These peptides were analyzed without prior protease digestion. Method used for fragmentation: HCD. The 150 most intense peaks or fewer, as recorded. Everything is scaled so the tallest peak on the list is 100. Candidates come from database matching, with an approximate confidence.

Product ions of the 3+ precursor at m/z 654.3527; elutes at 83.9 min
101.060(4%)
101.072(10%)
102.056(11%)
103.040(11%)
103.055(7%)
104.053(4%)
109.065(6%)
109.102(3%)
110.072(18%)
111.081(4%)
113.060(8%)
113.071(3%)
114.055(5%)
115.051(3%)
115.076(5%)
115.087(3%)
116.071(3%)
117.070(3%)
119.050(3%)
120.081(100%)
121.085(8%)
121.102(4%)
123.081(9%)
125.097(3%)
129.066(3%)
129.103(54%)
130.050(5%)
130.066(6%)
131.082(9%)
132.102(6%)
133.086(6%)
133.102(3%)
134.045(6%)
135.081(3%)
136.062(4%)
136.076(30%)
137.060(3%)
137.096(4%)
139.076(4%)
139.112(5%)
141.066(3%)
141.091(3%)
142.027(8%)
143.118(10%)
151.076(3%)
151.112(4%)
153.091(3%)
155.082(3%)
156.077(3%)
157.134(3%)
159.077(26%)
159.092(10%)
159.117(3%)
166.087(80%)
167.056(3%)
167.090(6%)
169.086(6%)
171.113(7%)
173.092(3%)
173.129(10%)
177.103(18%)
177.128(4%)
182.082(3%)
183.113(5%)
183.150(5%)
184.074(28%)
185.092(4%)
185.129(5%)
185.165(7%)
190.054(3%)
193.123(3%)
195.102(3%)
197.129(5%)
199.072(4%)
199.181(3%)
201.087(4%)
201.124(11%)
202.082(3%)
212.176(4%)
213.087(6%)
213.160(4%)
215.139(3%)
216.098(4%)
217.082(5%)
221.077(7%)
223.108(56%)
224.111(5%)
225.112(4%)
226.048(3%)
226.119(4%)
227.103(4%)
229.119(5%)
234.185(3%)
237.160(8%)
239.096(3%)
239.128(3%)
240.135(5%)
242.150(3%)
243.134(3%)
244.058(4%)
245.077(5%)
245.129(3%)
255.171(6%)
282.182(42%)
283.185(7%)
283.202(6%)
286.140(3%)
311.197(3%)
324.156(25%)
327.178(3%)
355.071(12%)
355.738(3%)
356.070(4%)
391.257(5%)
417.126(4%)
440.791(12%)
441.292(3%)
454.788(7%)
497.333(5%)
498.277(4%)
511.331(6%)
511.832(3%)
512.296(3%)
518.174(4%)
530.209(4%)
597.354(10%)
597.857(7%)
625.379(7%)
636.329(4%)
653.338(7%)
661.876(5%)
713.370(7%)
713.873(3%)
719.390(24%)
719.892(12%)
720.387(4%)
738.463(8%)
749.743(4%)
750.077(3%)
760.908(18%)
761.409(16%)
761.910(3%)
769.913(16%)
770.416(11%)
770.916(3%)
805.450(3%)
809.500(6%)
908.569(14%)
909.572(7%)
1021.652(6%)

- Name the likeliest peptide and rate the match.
  (ac)-AGRGKLIAVIGDEDTVTGF
Certainty: almost certain

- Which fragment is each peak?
  y(1) 166.087
y(2) 223.108
y(3) 324.156
b(1) 114.055
b(3) 327.178
b(5) 512.296
b(6) 625.379
b(7) 738.463
b(8) 809.500
b(9) 908.569
b(9)++ 454.788
b(10) 1021.652
b(10)++ 511.331
b(12)++ 597.354
b(13)++ 661.876
b(14)++ 719.390
b(15)++ 769.913
b(15)-H2O++ 760.908
int(IGD) 286.140
int(GDED) 417.126
immonium E 102.056
immonium F 120.081
immonium F 13C 121.085
y(1) 13C 167.090
y(2) 13C 224.111
b(10)++ 13C 511.832
b(12)++ 13C 597.857
b(14)++ 13C 719.892
b(14)++ 13C2 720.387
b(15)-H2O++ 13C 761.409
b(15)-H2O++ 13C2 761.910
b(15)++ 13C 770.416
b(15)++ 13C2 770.916
b(9) 13C 909.572

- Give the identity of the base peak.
  m/z 120.081 is identified as immonium F, representing the immonium ion of phenylalanine.

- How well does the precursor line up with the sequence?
  Calculated m/z 654.3495 implies an error of +4.9 ppm.

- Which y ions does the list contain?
  y1, y2 and y3.

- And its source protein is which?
  V-type proton ATPase subunit F (Atp6v1f, Q9D1K2), residues 2 to 20.